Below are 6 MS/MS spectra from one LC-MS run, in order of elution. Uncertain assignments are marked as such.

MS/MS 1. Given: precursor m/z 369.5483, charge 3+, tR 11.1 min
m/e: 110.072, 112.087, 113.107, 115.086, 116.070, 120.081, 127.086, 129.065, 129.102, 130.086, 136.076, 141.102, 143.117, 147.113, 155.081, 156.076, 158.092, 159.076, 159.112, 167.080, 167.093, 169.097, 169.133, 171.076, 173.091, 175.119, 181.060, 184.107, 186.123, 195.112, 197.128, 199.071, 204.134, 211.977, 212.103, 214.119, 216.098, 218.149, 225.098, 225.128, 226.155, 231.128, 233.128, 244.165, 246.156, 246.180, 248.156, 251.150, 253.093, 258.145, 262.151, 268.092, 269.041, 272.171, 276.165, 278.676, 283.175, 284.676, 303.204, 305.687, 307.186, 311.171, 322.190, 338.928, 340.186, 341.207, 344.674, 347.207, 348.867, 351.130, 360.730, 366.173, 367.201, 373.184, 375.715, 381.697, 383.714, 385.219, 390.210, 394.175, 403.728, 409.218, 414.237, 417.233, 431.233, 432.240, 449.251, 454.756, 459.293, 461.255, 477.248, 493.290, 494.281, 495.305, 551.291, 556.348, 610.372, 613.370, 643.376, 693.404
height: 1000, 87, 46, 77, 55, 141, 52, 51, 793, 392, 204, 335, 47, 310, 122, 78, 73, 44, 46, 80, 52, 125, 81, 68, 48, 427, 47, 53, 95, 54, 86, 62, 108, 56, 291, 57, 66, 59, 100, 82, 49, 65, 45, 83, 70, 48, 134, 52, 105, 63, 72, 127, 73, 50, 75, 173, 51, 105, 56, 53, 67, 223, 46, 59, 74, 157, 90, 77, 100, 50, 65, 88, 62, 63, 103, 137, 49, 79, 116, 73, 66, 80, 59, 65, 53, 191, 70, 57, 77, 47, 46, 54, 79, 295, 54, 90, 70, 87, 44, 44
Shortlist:
* (+57.02)-KLDHPNVVK (prob. 45%)
* K(+57.02)LDHPNVVK (prob. 40%)
Localization is not certain.
Fragment assignments, taking the likeliest candidate: 110.072: H immonium, 129.102: y1-H2O+, 130.086: y1-NH3+, 141.102: b2-H2O++, 147.113: y1+, 186.123: b1+, 246.180: y2+, 278.676: y5++, 311.171: PNV internal, 347.207: y6++, 373.184: b6-NH3++, 381.697: b6++, 414.237: b3+, 431.233: b7++, 459.293: y4+, 461.255: y8++, 551.291: b4+, 556.348: y5+, 693.404: y6+

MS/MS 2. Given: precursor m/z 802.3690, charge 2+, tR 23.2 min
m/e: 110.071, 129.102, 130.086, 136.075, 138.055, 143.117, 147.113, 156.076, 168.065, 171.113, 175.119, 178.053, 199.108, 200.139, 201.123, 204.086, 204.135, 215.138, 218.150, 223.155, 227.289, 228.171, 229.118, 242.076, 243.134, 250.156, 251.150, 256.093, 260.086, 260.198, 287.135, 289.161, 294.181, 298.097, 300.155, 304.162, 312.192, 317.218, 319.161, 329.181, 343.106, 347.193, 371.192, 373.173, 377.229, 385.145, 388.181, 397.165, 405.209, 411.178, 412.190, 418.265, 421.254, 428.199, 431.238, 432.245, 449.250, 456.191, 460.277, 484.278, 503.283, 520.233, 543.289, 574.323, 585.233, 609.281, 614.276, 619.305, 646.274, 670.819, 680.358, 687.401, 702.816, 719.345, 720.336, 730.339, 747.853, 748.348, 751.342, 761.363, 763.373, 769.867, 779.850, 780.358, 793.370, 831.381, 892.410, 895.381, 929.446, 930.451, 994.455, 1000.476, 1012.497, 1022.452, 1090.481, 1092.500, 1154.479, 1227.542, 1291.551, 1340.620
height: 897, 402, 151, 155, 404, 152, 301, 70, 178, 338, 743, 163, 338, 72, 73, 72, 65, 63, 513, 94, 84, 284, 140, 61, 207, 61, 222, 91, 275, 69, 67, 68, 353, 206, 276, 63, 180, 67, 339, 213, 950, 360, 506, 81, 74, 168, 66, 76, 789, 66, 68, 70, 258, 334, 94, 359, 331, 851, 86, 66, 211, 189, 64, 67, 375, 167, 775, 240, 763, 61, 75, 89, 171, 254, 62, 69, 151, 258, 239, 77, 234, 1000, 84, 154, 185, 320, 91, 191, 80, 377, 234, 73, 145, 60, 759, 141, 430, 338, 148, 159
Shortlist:
* TPLHC(+57.02)VM(+15.99)EVDTER picked at isotope +1 (prob. 99%)
Bond coverage: 12 of 12
Fragment assignments: 110.071: H immonium, 171.113: a2+, 175.119: y1+, 199.108: b2+, 287.135: y2-NH3+, 294.181: b3-H2O+, 304.162: y2+, 312.192: b3+, 388.181: y3-NH3+, 397.165: HC(+57.02)V internal, 405.209: y3+, 411.178: LHC(+57.02) internal, 421.254: a4+, 428.199: b7++, 431.238: b4-H2O+, 449.250: b4+, 520.233: y4+, 609.281: b5+, 614.276: y10-CH4SO++, 619.305: y5+, 646.274: y10++, 670.819: y11-CH4SO++, 702.816: y11++, 719.345: y12-CH4SO++, 730.339: y6-H2O+, 748.348: y6+, 751.342: y12++, 769.867: p-CH4SO++, 831.381: y7-CH4SO+, 895.381: y7+, 930.451: y8-CH4SO+, 994.455: y8+, 1090.481: y9-CH4SO+, 1154.479: y9+, 1227.542: y10-CH4SO+, 1291.551: y10+, 1340.620: y11-CH4SO+

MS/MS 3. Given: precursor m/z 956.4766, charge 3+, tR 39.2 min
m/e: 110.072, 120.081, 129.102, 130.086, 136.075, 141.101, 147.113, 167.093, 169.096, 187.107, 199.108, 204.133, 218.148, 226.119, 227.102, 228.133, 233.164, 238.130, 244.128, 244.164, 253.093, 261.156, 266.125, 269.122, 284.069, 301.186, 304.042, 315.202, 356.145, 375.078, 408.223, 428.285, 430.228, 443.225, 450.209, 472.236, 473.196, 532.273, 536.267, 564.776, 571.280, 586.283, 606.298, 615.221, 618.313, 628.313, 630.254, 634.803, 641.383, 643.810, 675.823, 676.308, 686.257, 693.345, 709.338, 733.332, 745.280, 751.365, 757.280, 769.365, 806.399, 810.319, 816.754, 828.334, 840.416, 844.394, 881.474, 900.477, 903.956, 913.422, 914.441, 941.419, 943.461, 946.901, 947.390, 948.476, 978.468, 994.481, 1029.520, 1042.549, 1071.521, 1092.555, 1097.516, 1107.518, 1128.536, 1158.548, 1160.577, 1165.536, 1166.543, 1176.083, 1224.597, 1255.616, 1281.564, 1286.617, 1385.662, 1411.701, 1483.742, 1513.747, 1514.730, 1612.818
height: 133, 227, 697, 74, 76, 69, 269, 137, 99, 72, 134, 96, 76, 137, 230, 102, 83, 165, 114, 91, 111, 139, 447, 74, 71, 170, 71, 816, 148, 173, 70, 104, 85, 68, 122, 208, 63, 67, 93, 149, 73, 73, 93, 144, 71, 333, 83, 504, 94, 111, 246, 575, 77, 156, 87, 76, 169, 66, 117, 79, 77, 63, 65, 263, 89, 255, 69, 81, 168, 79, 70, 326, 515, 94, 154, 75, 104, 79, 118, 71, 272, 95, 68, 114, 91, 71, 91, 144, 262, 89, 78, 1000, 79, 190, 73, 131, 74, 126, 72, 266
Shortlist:
* H(+57.02)APSPEPAVQGTGVAGVPEESGDAAAIPAK (prob. 55%)
* (+57.02)-HAPSPEPAVQGTGVAGVPEESGDAAAIPAK (prob. 20%)
Localization is not certain.
Fragment assignments, taking the likeliest candidate: 110.072: H immonium, 129.102: y1-H2O+, 130.086: y1-NH3+, 141.101: AP-CO internal, 147.113: y1+, 167.093: a1+, 169.096: AP internal, 199.108: PE-CO internal, 218.148: y2+, 227.102: PE internal, 228.133: VQ internal, 238.130: a2+, 266.125: b2+, 315.202: y3+, 356.145: PEE internal, 428.285: y4+, 450.209: b4+, 472.236: b9++, 536.267: b10++, 564.776: b11++, 606.298: b12-H2O++, 615.221: PEESGD internal, 628.313: y13++, 634.803: b13-H2O++, 643.810: b13++, 676.308: b6+, 693.345: b14++, 844.394: b8+, 900.477: y10+, 943.461: b9+, 1029.520: y11+, 1071.521: b10+, 1128.536: b11+, 1158.548: y12+, 1255.616: y13+, 1286.617: b13+, 1411.701: y15+, 1513.747: b16+, 1612.818: b17+

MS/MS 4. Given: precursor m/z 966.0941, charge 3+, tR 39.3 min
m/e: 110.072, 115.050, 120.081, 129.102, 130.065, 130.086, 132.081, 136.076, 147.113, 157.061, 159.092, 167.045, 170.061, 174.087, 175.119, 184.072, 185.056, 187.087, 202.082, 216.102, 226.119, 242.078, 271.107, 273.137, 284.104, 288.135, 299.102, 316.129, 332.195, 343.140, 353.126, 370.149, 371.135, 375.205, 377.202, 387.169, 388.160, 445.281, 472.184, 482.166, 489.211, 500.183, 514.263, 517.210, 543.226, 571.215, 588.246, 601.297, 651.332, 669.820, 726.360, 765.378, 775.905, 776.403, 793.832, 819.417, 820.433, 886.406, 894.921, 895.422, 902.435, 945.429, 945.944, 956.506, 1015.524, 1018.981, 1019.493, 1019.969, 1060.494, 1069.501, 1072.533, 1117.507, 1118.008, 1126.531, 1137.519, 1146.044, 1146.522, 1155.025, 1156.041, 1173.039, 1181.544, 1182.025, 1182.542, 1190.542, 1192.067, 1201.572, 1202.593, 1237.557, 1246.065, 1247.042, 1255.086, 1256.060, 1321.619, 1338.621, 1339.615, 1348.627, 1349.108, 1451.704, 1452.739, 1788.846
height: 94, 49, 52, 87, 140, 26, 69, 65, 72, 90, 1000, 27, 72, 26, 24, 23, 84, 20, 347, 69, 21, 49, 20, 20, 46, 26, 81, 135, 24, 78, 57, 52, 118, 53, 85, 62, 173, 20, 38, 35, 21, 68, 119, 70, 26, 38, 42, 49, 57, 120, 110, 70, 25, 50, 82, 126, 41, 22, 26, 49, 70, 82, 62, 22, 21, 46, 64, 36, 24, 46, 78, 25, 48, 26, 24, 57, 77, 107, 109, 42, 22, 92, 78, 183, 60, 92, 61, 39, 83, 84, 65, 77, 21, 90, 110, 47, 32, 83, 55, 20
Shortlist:
* SNWEAGNTFTC(+47.98)SVLHEGLHNHHTEK (prob. 90%)
Bond coverage: 22 of 24
Fragment assignments: 110.072: H immonium, 120.081: F immonium, 129.102: y1-H2O+, 130.086: y1-NH3+, 147.113: y1+, 159.092: W immonium, 174.087: a2+, 184.072: b2-H2O+, 185.056: b2-NH3+, 202.082: b2+, 288.135: WE-CO internal, 316.129: WE internal, 370.149: b3-H2O+, 371.135: b3-NH3+, 377.202: y3+, 387.169: WEA internal, 388.160: b3+, 489.211: a4+, 500.183: b4-NH3+, 514.263: y4+, 517.210: b4+, 571.215: b5-NH3+, 588.246: b5+, 601.297: y10++, 651.332: y5+, 669.820: y11++, 726.360: y12++, 765.378: y6+, 775.905: y13++, 819.417: y14++, 886.406: y15-NH3++, 894.921: y15++, 895.422: y15++ iso1, 902.435: y7+, 945.429: y16++, 1015.524: y8+, 1018.981: y17++, 1060.494: y18-H2O++, 1069.501: y18++, 1072.533: y9+, 1117.507: y19-H2O++, 1118.008: y19-NH3++, 1126.531: y19++, 1146.044: y20-H2O++, 1146.522: y20-NH3++, 1155.025: y20++, 1181.544: y21-H2O++, 1182.025: y21-NH3++, 1190.542: y21++, 1201.572: y10+, 1246.065: y22-H2O++, 1255.086: y22++, 1321.619: y11-NH3+, 1338.621: y11+, 1339.615: y23-NH3++, 1451.704: y12+, 1788.846: y15+

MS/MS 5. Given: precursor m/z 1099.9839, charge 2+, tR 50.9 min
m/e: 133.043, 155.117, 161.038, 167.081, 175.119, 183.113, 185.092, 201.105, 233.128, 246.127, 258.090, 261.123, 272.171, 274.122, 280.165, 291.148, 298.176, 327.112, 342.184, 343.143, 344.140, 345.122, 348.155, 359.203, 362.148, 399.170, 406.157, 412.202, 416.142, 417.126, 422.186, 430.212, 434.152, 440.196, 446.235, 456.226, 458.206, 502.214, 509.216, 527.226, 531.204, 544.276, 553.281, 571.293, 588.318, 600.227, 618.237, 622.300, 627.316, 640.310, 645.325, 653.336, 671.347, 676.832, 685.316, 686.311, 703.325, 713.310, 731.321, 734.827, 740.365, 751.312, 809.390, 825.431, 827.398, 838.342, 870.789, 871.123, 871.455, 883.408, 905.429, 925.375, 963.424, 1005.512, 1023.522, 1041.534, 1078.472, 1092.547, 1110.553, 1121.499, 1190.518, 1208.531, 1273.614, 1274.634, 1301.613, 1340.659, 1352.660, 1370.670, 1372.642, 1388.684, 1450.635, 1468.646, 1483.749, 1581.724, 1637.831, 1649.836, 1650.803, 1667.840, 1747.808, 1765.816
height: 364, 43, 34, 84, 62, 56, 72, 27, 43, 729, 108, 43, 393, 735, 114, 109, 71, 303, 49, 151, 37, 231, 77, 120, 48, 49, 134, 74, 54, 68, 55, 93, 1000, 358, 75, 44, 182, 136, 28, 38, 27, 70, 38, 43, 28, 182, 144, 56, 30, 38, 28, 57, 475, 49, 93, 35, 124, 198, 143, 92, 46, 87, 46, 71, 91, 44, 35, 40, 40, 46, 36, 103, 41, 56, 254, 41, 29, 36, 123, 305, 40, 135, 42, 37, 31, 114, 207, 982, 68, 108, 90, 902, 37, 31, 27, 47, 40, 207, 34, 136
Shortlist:
* C(+57.02)IC(+57.02)PSLPYSPVSS(+79.97)PQSSPR (prob. 98%)
Bond coverage: 14 of 18
Fragment assignments: 133.043: a1+, 167.081: PS-H2O internal, 175.119: y1+, 185.092: PS internal, 233.128: PY-CO internal, 246.127: a2+, 258.090: C(+57.02)P internal, 261.123: PY internal, 272.171: y2+, 274.122: b2+, 280.165: PSL-H2O internal, 298.176: PSL internal, 327.112: C(+57.02)PS-H2O internal, 345.122: C(+57.02)PS internal, 348.155: PYS internal, 359.203: y3+, 406.157: a3+, 416.142: b3-H2O+, 434.152: b3+, 446.235: y4+, 458.206: IC(+57.02)PS internal, 531.204: b4+, 544.276: PYSPV internal, 600.227: b5-H2O+, 618.237: b5+, 645.325: PSLPYS internal, 653.336: y6-H2O+, 671.347: y6+, 703.325: a6+, 713.310: b6-H2O+, 731.321: b6+, 734.827: y13++, 740.365: y7-H3PO4+, 827.398: y8-H3PO4+, 838.342: y7+, 883.408: y16++, 925.375: y8+, 963.424: y17++, 1023.522: y10-H3PO4+, 1078.472: b9+, 1110.553: y11-H3PO4+, 1121.499: y10+, 1190.518: y11-H2O+, 1208.531: y11+, 1273.614: y12-H3PO4+, 1370.670: y13-H3PO4+, 1450.635: y13-H2O+, 1468.646: y13+, 1483.749: y14-H3PO4+, 1581.724: y14+, 1667.840: y16-H3PO4+, 1747.808: y16-H2O+, 1765.816: y16+

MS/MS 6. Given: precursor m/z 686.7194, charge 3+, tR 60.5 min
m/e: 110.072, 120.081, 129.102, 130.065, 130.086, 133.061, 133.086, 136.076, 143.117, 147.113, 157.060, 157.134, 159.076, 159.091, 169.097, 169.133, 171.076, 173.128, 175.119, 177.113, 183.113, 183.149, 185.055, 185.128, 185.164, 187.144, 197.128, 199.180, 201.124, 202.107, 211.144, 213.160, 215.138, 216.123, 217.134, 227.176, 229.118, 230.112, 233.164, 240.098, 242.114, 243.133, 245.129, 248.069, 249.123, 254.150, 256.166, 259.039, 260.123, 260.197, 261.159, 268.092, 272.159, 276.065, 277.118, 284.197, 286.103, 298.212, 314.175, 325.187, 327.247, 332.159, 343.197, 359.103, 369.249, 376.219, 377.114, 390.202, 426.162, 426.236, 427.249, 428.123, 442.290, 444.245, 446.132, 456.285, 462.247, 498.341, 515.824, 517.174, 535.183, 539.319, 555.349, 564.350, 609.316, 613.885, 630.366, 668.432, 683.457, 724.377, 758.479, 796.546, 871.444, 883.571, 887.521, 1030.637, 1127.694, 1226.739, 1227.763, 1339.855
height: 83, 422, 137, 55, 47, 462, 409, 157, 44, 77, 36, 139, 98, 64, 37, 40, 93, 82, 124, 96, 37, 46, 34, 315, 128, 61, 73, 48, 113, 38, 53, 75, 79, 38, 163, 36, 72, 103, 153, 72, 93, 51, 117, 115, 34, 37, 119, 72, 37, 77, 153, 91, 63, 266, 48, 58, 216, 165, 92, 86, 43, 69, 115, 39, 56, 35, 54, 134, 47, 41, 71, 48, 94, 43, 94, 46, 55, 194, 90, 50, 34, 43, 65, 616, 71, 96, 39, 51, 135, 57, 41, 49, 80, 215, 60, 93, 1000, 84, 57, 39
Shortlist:
* DC(+57.02)TSALALVPFSIK(+57.02)PLLR (prob. 90%)
Bond coverage: 12 of 17
Fragment assignments: 120.081: F immonium, 175.119: y1+, 242.114: TSA-H2O internal, 248.069: a2+, 254.150: SAL-H2O internal, 256.166: ALA internal, 260.123: TSA internal, 272.159: SAL internal, 276.065: b2+, 284.197: ALV internal, 298.212: LAL internal, 332.159: PFS internal, 343.197: SALA internal, 359.103: b3-H2O+, 369.249: ALAL internal, 377.114: b3+, 442.290: y7++, 446.132: b4-H2O+, 498.341: y4+, 515.824: y8++, 517.174: b5-H2O+, 535.183: b5+, 555.349: y9-H2O++, 564.350: y9++, 613.885: y10++, 630.366: PFSIK(+57.02) internal, 683.457: y5+, 796.546: y6+, 883.571: y7+, 1030.637: y8+, 1127.694: y9+, 1339.855: y11+

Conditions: Species of origin: Homo sapiens. Affinity pull-down of Flag-tagged CaMKK2 from 293T cells under cystine starvation to identify CaMKK2-binding proteins. Flag-CaMKK2 immunoprecipitate is compared with an empty vector Flag control. The sample: strain: HEK293T; material: cells; genotype: overexpression of Flag-CaMKK2; treatment: pull-down with bait Flag-CaMKK2; extract: anti-Flag immunoprecipitate. Protein cleavage by trypsin. These are HCD spectra acquired on Q Exactive.